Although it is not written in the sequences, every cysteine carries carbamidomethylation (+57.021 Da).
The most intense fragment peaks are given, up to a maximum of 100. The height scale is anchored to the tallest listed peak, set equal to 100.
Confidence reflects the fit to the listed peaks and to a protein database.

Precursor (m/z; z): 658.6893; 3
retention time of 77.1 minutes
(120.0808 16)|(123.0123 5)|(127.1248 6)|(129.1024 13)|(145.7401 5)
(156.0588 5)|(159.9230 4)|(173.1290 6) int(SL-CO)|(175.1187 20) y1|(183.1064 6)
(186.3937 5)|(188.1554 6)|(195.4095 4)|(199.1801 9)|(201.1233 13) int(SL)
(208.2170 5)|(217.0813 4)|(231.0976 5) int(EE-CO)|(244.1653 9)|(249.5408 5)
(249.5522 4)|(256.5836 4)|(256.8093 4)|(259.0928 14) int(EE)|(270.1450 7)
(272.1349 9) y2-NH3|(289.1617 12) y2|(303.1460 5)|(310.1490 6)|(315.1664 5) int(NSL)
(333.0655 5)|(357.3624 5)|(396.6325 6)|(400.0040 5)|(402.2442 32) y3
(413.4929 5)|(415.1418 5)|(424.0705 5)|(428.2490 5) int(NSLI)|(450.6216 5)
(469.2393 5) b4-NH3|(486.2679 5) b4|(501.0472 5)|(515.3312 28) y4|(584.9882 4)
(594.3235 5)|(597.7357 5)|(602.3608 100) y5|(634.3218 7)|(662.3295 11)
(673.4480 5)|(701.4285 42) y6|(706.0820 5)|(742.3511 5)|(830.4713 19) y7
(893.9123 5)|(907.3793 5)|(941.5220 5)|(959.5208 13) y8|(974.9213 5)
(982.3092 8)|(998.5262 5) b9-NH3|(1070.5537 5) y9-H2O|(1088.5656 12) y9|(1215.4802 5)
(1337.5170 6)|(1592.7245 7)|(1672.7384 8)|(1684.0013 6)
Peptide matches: {"(carb)-KNSLISSLEEEVSILNR": "99%"}
Mods: carbamylation on the N-terminus
Formula: C83H144N24O31
Calculated mass: 1973.0429 Da
Precursor error: +1.6 ppm
Source protein: Nuclear mitotic apparatus protein 1 (NUMA1, Q14980)
Organism: Homo sapiens
Precursor neutral mass: 1973.046 Da
Residues the ladder does not order: K1-L4, I5-L8

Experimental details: Organism: Homo sapiens. Conditions of this sample: clinical group: histologically normal; time: fetal; material: ovary; extract: basic reversed-phase peptide fractionation; method: basic reversed-phase fractionation, LTQ Orbitrap Elite; fraction: 21. enzyme=trypsin. The data were collected using HCD fragmentation.